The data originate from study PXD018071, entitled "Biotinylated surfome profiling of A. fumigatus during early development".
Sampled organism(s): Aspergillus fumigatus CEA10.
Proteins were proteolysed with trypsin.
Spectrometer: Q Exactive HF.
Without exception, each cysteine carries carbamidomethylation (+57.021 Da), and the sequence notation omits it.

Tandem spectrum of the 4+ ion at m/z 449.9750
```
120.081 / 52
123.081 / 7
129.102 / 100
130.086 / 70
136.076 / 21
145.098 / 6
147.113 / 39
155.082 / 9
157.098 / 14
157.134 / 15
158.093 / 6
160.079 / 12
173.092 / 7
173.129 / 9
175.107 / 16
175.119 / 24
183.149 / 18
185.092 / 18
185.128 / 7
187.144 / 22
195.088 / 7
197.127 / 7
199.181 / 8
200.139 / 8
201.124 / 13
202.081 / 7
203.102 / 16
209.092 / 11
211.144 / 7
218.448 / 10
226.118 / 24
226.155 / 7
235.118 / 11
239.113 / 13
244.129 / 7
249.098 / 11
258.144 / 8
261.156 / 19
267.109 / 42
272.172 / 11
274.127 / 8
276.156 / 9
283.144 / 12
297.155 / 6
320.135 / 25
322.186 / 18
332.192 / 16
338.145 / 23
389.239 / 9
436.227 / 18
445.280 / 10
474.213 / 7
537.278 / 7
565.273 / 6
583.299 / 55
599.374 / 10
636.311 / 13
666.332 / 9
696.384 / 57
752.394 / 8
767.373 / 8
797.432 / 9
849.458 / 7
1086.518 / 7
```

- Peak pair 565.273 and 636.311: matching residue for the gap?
  Measured gap 71.038 versus residue mass 71.037: a match to alanine (A).

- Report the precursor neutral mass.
  1795.871 Da, the result of (m/z minus 1.00728) times 4.

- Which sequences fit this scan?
  HEAIGGAHGPHSSNIANK
Posterior probability: 0.99

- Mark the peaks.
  {"147.113": "y1", "261.156": "y2", "332.192": "y3", "445.280": "y4", "267.109": "b2", "338.145": "b3", "226.118": "b4^2+", "565.273": "b6", "636.311": "b7", "129.102": "y1-H2O", "130.086": "y1-NH3", "244.129": "y2-NH3", "249.098": "b2-H2O", "320.135": "b3-H2O", "239.113": "a2", "537.278": "a6"}

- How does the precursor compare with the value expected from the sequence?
  The deviation from the calculated m/z of 449.9751 is -0.3 ppm.

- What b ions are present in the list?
  b2, b3, b4, b6 and b7.

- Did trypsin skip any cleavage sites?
  None.

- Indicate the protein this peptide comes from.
  Cell surface protein (KXV57_000231, A0A229WIY5), residues 135 to 152.